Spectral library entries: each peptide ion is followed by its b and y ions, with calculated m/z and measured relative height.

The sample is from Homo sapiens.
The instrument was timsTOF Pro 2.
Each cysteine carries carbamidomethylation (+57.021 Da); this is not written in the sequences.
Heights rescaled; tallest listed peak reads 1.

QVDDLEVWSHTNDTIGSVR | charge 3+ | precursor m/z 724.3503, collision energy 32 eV
361.219 0.10 y_3; 418.241 0.47 y_4; 458.188 0.18 b_4; 531.325 0.51 y_5; 593.794 0.62 y_11++
632.373 0.42 y_6; 686.834 0.73 y_12++; 700.315 0.49 b_6; 736.368 1.00 y_13++; 747.400 0.50 y_7
799.383 0.21 b_7; 800.889 0.36 y_14++; 820.863 0.60 b_14++; 857.431 0.22 y_15++; 861.442 0.33 y_8
914.945 0.88 y_16++; 962.490 0.39 y_9; 972.458 0.50 y_17++; 1186.581 0.26 y_11

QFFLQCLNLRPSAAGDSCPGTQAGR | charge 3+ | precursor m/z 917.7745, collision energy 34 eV
423.203 0.63 b_3; 667.791 0.72 y_14++; 788.409 0.83 b_13++; 824.376 0.74 b_6; 907.932 1.00 y_18++
1048.448 0.71 y_10

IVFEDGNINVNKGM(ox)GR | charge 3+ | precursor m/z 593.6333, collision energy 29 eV
360.228 0.10 b_3; 436.197 0.14 y_4; 489.271 0.19 b_4; 502.769 0.18 y_9++; 559.790 0.22 y_10++
564.292 0.11 y_5; 588.301 0.20 y_11++; 604.298 0.16 b_5; 645.815 0.20 y_12++; 661.319 0.15 b_6
678.335 0.12 y_6; 710.336 0.25 y_13++; 774.380 0.11 b_14++; 775.362 0.24 b_7; 777.404 0.03 y_7
783.870 1.00 y_14++; 833.404 0.06 y_15++; 891.447 0.12 y_8; 1004.531 0.18 y_9; 1118.573 0.03 y_10
1175.595 0.03 y_11; 1290.622 0.11 y_12

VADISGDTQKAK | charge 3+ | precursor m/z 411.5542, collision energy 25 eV
218.150 0.53 y_2; 286.140 0.35 b_3; 346.245 0.35 y_3; 417.719 0.42 y_8++; 474.303 0.47 y_4
486.256 0.28 b_5; 531.775 0.53 y_10++; 567.293 0.57 y_11++; 575.351 0.34 y_5; 658.304 0.36 b_7
747.400 1.00 y_7; 834.432 0.71 y_8; 947.516 0.61 y_9; 1062.543 0.07 y_10

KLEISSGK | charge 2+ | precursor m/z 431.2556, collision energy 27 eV
242.186 0.11 b_2; 291.166 0.18 y_3; 371.229 0.18 b_3; 378.198 0.34 y_4; 491.282 0.12 y_5
571.345 0.11 b_5; 620.325 0.87 y_6; 658.377 0.12 b_6; 715.398 0.20 b_7; 733.409 1.00 y_7

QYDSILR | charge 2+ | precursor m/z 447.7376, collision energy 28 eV
292.129 0.79 b_2; 401.287 0.86 y_3; 488.319 1.00 y_4; 603.346 0.99 y_5; 607.272 0.57 b_5
766.409 0.50 y_6

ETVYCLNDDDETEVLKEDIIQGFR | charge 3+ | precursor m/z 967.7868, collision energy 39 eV
330.166 0.62 b_3; 493.229 0.18 b_4; 507.267 0.49 y_4; 553.304 0.50 y_9++; 609.846 0.69 y_10++
723.901 0.40 y_12++; 733.436 0.33 y_6; 766.344 0.50 b_6; 880.387 0.12 b_7; 896.460 0.55 y_15++
953.973 0.19 y_16++; 977.505 0.37 y_8; 995.414 0.20 b_8; 1011.487 0.44 y_17++; 1027.449 0.19 b_17++
1068.508 1.00 y_18++; 1105.600 0.63 y_9; 1125.050 0.43 y_19++; 1198.047 0.73 b_20++; 1205.066 0.81 y_20++
1218.684 0.56 y_10; 1286.597 0.38 y_21++

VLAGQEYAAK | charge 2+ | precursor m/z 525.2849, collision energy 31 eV
213.160 0.18 b_2; 218.150 0.12 y_2; 284.197 0.16 b_3; 289.187 0.12 y_3; 452.250 0.12 y_4
469.277 0.09 b_5; 581.293 0.12 y_5; 598.320 0.06 b_6; 709.352 0.17 y_6; 766.373 0.30 y_7
837.410 1.00 y_8; 950.494 0.26 y_9

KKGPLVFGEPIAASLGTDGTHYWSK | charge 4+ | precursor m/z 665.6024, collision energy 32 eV
414.261 0.44 b_8++; 420.224 0.45 y_3; 478.782 0.36 b_9++; 524.355 0.34 b_5; 527.308 0.21 b_10++
576.259 0.21 y_10++; 583.287 0.22 y_4; 619.369 0.60 b_12++; 623.424 1.00 b_6; 632.801 0.55 y_11++
654.887 0.50 b_13++; 676.318 0.70 y_12++; 698.403 0.30 b_14++; 711.836 0.44 y_13++; 720.346 0.38 y_5
747.355 0.84 y_14++; 770.492 0.38 b_7; 803.897 0.32 y_15++; 821.394 0.20 y_6; 827.514 0.48 b_8
852.423 0.95 y_16++; 878.416 0.32 y_7; 956.556 0.55 b_9; 993.442 0.25 y_8; 1018.989 0.34 y_19++
1094.490 0.14 y_9; 1120.589 0.36 b_22++; 1151.512 0.30 y_10; 1264.596 0.22 y_11; 1351.628 0.08 y_12
1606.786 0.15 y_15

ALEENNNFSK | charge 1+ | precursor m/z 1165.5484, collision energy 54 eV
381.213 0.89 y_3; 443.214 0.18 b_4; 495.256 0.82 y_4; 609.299 0.89 y_5; 723.342 0.36 y_6
785.342 1.00 b_7; 852.385 0.84 y_7; 932.411 0.43 b_8; 981.427 0.77 y_8; 1019.443 0.51 b_9

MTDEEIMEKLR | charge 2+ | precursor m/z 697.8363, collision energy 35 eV
233.095 0.44 b_2; 288.203 0.55 y_2; 348.122 0.61 b_3; 416.298 0.44 y_3; 477.165 0.39 b_4
545.341 0.53 y_4; 606.208 0.44 b_5; 676.381 0.89 y_5; 719.292 0.35 b_6; 789.465 0.75 y_6
850.332 0.36 b_7; 918.508 0.58 y_7; 979.375 0.32 b_8; 1047.550 0.29 y_8; 1162.577 1.00 y_9
1220.554 0.08 b_10; 1263.625 0.30 y_10

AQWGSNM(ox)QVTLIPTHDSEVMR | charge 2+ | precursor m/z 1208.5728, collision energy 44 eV
621.302 0.31 y_5; 736.329 0.58 y_6; 1018.441 1.00 b_9; 1071.489 0.59 y_9; 1232.573 0.85 b_11
1398.705 0.46 y_12

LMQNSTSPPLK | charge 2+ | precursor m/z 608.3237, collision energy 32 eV
245.132 0.44 b_2; 373.190 0.31 b_3; 454.302 0.16 y_4; 487.233 0.14 b_4; 541.334 0.67 y_5
574.265 0.17 b_5; 642.382 0.38 y_6; 729.414 0.63 y_7; 762.345 0.15 b_7; 843.457 0.68 y_8
971.516 1.00 y_9; 1069.535 0.07 b_10; 1102.556 0.37 y_10

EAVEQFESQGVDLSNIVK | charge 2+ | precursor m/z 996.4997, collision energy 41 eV
201.087 0.75 b_2; 300.155 0.81 b_3; 359.265 0.48 y_3; 429.198 0.28 b_4; 473.308 0.27 y_4
557.257 0.56 b_5; 560.340 0.60 y_5; 673.424 0.60 y_6; 704.325 0.44 b_6; 788.451 0.70 y_7
833.368 0.48 b_7; 887.520 0.87 y_8; 920.400 0.45 b_8; 944.541 1.00 y_9; 1048.458 0.11 b_9
1072.600 0.52 y_10; 1105.480 0.12 b_10; 1159.632 0.41 y_11; 1204.548 0.31 b_11; 1288.674 0.37 y_12
1432.659 0.22 b_13; 1435.743 0.13 y_13; 1563.801 0.41 y_14